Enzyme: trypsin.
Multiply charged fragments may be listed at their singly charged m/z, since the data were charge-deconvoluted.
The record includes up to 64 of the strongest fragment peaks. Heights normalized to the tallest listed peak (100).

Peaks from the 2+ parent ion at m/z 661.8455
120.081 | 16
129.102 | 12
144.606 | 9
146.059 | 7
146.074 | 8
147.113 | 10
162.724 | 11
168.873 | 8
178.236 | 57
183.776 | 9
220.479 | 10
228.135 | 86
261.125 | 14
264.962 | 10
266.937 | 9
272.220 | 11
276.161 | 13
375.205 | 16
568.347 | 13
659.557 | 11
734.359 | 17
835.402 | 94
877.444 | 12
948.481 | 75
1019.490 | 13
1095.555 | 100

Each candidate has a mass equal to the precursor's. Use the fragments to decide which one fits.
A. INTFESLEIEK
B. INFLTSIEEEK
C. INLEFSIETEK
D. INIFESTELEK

Result: B, INFLTSIEEEK.

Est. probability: 0.99
Peak assignments: 147.113 [y1 +K], 276.161 [y2 +E], 734.359 [y6], 835.402 [y7 +T], 948.481 [y8 +L], 1095.555 [y9 +F], 228.135 [b2 +IN], 375.205 [b3 +F], 129.102 [y1-H2O], 120.081 [immonium F]